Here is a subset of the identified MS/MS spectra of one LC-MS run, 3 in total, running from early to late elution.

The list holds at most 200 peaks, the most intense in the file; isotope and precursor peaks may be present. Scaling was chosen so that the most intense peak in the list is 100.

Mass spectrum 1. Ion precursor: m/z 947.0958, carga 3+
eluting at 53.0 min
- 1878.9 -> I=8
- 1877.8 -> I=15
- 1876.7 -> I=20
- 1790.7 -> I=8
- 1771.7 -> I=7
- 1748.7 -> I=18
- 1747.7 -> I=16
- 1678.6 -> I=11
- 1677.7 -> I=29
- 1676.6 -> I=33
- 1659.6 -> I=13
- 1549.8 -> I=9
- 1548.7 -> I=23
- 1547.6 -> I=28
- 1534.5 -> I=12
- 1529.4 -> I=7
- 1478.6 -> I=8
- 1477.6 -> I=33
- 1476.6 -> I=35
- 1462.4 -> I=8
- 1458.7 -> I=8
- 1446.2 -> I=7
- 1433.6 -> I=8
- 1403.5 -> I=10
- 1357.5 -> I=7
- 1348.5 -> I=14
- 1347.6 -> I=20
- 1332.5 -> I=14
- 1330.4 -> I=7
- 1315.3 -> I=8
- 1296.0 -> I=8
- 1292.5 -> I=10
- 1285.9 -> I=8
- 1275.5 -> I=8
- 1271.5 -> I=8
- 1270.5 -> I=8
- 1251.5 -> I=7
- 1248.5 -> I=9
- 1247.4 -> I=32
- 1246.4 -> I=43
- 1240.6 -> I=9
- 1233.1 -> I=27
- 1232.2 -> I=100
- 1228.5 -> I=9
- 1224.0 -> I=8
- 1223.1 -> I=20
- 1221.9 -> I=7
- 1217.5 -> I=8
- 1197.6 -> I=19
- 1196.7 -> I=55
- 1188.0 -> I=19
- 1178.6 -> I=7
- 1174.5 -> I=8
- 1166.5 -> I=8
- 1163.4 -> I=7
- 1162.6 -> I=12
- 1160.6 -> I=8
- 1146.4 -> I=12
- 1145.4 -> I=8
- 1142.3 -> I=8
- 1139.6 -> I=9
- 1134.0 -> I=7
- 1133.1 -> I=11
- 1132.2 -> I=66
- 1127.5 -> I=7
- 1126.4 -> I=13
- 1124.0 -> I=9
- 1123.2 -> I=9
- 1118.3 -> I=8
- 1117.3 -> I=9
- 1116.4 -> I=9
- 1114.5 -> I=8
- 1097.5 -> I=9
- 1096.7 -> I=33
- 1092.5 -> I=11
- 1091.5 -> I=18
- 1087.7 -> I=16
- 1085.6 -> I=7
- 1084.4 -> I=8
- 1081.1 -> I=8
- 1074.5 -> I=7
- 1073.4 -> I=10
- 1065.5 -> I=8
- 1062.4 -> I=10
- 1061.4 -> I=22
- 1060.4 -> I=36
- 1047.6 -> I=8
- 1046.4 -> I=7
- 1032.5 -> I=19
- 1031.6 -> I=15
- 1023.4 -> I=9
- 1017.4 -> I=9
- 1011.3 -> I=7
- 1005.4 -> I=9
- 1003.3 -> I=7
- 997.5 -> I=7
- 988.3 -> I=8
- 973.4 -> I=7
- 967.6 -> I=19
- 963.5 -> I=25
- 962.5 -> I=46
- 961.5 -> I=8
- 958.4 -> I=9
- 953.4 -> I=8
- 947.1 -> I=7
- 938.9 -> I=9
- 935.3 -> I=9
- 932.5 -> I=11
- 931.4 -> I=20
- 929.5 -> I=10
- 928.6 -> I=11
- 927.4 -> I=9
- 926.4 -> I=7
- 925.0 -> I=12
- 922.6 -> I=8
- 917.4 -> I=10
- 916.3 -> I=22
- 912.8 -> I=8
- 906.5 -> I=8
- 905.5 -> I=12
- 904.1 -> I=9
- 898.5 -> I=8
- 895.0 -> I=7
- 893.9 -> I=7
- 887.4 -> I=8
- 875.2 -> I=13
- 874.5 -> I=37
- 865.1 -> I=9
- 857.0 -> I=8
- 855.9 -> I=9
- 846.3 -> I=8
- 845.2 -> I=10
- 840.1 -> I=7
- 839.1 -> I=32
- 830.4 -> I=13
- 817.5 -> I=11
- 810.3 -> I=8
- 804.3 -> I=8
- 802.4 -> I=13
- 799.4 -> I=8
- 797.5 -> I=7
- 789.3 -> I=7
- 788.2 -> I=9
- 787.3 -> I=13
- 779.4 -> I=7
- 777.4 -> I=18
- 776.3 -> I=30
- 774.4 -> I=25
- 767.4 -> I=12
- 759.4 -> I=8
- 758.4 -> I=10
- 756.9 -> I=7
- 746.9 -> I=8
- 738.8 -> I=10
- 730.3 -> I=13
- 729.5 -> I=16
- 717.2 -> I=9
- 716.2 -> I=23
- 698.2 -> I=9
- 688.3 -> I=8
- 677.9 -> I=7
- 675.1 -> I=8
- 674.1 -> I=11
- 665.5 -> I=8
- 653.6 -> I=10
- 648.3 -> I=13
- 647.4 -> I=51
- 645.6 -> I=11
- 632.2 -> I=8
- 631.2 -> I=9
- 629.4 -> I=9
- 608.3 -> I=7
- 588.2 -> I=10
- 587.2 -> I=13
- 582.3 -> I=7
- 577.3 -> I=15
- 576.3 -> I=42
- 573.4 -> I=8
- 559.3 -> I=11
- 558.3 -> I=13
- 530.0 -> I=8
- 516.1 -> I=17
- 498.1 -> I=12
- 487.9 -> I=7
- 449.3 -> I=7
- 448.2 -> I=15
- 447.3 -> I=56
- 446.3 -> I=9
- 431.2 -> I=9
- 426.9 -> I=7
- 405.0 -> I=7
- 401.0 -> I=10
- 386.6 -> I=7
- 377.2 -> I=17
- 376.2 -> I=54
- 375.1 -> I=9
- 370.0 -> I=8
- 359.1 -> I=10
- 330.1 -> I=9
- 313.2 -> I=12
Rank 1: (+229.16)-EEGEQEEGETEAEAEGEEAEAK(+229.16) as its M+1 isotope
Confidence: 99%
Fragment matches:
b21²⁺: 1232.2
b19²⁺: 1132.2
y2: 447.3
b20²⁺: 1196.7
y1: 376.2
y4: 647.4
y7: 962.5
b9: 1246.4
y3: 576.3
b14²⁺: 874.5
b7: 1060.4
b11: 1476.6
b18²⁺: 1096.7
b13: 1676.6
b11 iso1: 1477.6
b13²⁺: 839.1
b9 iso1: 1247.4
y5: 776.3
b13 iso1: 1677.7
b12: 1547.6
b12²⁺ or a5: 774.4
y7 iso1: 963.5
b12 iso1: 1548.7
b7 iso1: 1061.4
b6: 931.4
b15: 1876.7
b10: 1347.6
b16²⁺: 967.6
b14 iso1: 1748.7
y5 iso1: 777.4
y8: 1091.5
y1 iso1: 377.2
b14: 1747.7
y3 iso1: 577.3
b15 iso1: 1877.8
y2 iso1: 448.2
b10 iso1: 1348.5
b5: 802.4
y3-H2O: 558.3
y4 iso1: 648.3
y9: 1162.6
y6: 905.5
y8 iso1: 1092.5
b6 iso1: 932.5
b1: 359.1
b11²⁺: 738.8
b8: 1117.3
y4-H2O: 629.4
y21²⁺: 1240.6
b15²⁺: 938.9
b9-H2O: 1228.5
y6 iso1: 906.5
y6-H2O: 887.4
b8 iso1: 1118.3
y9 iso1: 1163.4

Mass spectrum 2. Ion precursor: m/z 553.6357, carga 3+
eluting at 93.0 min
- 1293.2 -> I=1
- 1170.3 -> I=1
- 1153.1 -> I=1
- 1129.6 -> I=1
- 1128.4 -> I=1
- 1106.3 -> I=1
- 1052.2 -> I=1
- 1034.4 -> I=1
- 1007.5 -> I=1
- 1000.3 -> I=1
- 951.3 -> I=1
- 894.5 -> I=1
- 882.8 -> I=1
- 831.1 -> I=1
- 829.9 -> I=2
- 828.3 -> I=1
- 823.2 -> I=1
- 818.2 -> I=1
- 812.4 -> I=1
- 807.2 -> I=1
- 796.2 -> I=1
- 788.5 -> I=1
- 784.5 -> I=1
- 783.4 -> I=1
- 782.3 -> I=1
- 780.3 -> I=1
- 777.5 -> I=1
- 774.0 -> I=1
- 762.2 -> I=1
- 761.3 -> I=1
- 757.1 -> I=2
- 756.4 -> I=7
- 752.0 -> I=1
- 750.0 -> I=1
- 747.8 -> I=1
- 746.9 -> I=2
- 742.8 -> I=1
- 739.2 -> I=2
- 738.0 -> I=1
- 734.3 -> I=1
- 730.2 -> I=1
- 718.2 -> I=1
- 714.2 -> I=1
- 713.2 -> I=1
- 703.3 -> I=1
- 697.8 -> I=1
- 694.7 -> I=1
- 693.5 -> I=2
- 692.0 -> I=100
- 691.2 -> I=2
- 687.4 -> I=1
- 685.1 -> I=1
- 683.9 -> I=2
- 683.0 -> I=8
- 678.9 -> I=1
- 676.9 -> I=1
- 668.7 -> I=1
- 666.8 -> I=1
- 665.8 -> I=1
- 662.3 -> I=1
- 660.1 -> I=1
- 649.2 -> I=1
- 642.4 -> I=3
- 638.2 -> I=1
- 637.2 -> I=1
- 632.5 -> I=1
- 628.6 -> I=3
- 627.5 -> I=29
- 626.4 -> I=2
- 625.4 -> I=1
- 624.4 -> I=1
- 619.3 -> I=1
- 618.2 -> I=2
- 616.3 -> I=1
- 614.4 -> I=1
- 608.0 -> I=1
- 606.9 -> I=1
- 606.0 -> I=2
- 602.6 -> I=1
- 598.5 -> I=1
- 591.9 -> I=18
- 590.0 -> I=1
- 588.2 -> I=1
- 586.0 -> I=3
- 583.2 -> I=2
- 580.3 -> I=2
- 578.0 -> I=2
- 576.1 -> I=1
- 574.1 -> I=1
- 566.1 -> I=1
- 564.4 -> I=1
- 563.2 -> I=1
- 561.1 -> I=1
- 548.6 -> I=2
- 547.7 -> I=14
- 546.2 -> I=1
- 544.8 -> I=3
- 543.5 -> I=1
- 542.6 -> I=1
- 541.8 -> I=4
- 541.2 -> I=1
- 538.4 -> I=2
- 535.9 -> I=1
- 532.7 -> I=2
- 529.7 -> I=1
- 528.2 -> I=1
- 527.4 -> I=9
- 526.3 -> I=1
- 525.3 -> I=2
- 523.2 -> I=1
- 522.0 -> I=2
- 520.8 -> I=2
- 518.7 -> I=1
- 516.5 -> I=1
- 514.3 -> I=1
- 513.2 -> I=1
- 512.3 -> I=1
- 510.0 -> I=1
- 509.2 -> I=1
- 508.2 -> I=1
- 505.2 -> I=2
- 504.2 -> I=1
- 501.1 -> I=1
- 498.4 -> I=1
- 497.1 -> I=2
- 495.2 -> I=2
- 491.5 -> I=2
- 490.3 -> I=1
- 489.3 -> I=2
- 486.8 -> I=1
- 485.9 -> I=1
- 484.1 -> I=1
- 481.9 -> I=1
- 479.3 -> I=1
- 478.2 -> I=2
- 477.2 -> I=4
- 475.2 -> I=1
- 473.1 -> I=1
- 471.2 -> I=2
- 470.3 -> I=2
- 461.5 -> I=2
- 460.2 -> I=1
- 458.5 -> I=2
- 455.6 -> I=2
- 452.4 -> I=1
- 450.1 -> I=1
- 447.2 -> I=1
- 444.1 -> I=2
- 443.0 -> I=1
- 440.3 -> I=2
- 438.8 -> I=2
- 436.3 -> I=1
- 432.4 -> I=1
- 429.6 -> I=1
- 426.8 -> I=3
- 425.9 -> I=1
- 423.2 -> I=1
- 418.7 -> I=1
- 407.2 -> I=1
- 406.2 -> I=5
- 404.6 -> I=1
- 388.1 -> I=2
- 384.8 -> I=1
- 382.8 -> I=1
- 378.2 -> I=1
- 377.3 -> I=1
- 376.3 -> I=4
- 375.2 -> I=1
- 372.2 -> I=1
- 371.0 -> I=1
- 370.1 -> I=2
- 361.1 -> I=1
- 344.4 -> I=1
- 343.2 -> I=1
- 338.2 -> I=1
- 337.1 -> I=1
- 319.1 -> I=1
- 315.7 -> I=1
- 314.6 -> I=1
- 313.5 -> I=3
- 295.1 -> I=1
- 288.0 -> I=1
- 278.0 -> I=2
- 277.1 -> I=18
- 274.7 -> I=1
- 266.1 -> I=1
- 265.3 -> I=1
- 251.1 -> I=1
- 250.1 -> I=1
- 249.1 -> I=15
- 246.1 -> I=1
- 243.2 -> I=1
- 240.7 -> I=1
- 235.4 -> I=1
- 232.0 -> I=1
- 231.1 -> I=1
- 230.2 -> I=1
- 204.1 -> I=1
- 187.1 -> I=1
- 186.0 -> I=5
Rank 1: FEEAENSLLHLK(+229.16)
Confidence: 99%
Fragment matches:
y10²⁺: 692.0
y9²⁺: 627.5
y8²⁺: 591.9
b2: 277.1
a2: 249.1
precursor-H2O³⁺: 547.7
y7²⁺: 527.4
y10-H2O²⁺: 683.0
y11²⁺: 756.4
b3: 406.2
y1: 376.3
b4: 477.2
b10²⁺: 586.0
y5²⁺: 426.8
b11²⁺: 642.4
y2: 489.3
y6²⁺: 470.3
y3: 626.4
b4 iso1: 478.2
y1 iso1: 377.3
b3 iso1: 407.2

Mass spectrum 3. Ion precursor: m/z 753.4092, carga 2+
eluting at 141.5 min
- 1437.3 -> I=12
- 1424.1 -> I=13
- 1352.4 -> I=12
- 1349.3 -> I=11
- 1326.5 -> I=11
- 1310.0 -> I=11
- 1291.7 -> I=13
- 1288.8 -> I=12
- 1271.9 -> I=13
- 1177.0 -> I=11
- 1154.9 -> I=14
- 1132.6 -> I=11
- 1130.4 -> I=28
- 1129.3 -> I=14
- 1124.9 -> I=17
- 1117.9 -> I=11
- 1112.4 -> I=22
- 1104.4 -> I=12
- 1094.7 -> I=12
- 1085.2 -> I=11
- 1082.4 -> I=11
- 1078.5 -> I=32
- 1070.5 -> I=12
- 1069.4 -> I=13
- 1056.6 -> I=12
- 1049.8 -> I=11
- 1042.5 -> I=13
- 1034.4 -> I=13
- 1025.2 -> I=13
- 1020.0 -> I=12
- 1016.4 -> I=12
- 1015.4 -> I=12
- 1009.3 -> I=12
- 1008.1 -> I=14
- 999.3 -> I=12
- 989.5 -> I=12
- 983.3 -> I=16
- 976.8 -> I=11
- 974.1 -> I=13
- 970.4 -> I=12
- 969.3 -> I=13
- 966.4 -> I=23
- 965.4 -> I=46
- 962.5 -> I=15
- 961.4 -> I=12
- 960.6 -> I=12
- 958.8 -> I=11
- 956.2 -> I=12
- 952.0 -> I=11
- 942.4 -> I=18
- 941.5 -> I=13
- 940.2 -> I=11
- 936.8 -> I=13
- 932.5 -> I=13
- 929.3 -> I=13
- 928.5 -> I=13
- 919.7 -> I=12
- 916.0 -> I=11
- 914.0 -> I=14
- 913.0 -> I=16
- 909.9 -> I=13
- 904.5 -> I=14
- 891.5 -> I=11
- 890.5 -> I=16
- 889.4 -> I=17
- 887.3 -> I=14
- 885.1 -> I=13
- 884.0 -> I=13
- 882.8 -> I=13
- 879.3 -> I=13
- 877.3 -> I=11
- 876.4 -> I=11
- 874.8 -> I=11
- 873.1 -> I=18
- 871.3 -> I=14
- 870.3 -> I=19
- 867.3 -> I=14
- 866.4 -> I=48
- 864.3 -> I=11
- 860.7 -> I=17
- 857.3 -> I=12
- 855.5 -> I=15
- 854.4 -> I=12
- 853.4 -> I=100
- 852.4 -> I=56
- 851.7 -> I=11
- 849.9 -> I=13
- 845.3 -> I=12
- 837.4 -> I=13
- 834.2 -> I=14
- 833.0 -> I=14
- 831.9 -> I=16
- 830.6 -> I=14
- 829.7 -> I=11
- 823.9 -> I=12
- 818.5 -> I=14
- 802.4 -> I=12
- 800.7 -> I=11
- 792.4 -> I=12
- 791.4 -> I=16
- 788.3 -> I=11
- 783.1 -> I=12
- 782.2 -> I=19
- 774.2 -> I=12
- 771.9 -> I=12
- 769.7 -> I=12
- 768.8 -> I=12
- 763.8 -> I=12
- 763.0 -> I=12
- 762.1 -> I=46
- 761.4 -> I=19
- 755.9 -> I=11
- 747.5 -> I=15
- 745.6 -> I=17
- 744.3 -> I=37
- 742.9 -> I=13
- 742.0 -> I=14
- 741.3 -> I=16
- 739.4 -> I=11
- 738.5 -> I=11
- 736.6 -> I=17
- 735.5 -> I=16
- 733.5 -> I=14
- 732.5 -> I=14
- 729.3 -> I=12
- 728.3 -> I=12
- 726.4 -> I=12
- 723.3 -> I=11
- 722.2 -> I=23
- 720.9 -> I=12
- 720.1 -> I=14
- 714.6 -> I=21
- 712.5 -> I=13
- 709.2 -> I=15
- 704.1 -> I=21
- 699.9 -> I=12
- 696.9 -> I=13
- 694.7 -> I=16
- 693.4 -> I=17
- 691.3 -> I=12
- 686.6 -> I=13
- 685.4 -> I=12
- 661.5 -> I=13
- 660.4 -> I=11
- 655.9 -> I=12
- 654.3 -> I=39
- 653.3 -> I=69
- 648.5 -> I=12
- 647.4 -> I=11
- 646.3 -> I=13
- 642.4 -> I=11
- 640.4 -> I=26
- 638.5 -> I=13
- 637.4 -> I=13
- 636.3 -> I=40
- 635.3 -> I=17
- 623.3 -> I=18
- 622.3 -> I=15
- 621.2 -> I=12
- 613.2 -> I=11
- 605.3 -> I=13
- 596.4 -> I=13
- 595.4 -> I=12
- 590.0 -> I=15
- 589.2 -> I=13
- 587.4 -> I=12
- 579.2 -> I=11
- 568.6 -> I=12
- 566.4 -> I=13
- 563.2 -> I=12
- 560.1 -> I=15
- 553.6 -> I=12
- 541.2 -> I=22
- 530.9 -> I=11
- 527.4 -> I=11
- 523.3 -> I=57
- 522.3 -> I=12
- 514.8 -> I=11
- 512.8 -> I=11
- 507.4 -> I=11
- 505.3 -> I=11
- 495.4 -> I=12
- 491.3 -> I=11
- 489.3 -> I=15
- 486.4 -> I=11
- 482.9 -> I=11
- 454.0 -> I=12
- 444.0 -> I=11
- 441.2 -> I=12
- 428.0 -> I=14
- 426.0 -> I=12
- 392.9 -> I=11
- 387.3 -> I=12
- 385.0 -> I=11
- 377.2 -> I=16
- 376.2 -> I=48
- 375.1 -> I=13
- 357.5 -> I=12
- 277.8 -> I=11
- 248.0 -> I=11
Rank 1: SPNELVDDLFK(+229.16)
Confidence: 90%
Fragment matches:
y2: 523.3
y5: 866.4
y1: 376.2
y6 or b9-H2O: 965.4
y3: 636.3
precursor-H2O²⁺: 744.3
y7: 1078.5
b10: 1130.4
b5: 541.2
b10-H2O: 1112.4
b8: 870.3
b9: 983.3
y1 iso1: 377.2
y5 iso1: 867.3
y3 iso1: 637.4
y2-H2O: 505.3

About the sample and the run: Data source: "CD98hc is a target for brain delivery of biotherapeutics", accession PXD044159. In terms of species, the sample is from Homo sapiens. Protein digestion was performed with trypsin. The mass spectrometer used was Orbitrap Fusion, with CID as the fragmentation method. Expect fragment mass errors of up to 0.5 m/z.